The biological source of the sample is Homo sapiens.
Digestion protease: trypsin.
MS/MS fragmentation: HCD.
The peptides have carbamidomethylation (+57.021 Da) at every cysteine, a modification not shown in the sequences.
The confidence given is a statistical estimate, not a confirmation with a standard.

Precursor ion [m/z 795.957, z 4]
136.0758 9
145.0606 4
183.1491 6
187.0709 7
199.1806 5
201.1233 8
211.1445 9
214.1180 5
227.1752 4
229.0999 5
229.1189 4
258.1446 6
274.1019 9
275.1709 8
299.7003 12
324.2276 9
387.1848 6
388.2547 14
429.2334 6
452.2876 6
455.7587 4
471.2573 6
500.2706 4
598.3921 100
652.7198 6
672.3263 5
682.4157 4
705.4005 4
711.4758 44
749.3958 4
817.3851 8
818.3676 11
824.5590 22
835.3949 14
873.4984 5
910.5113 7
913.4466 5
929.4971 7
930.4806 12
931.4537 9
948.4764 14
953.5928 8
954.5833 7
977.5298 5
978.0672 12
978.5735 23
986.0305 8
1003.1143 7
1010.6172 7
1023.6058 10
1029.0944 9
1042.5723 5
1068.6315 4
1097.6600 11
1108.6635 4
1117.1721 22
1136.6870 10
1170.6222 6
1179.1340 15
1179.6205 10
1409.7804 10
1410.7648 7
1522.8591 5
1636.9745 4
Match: LGTAQSNYLPMVVVRVELLSGEILPILQK (0.99)
Formula: C145H246N36O41S
Monoisotopic mass: 3179.7992 Da
Cleavages seen: 16 of 28
Taxon: Homo sapiens
Stretches of unproven order: L1-Q5, S6-N7, V12-E17, P25-I26, Q28-K29
Fragment ions: 136.08 immonium Y; 145.06 int. SG; 183.15 int. LP-CO; 187.07 int. GE; 199.18 int. LL-CO; 201.12 int. LS; 211.14 int. LP; 227.18 int. LL; 229.10 int. PM; 229.12 int. VE; 258.14 y2-NH3; 274.10 int. SGE; 275.17 y2; 299.70 y5++; 324.23 int. ILP; 387.18 int. LSGE; 388.25 y3; 452.29 int. PILQ; 471.26 b5; 598.39 y5; 672.33 b7; 711.48 y6; 817.39 b8-H2O; 818.37 b8-NH3; 824.56 y7; 835.39 b8; 929.50 b17++; 930.48 b9-H2O; 931.45 b9-NH3; 948.48 b9; 953.59 y8; 977.53 b18-NH3++; 986.03 b18++; 1003.11 y18++; 1010.62 y9; 1042.57 b19++; 1068.63 y19++; 1097.66 y10; 1108.66 y20-NH3++; 1117.17 y20++; 1170.62 b22-NH3++; 1179.13 b22++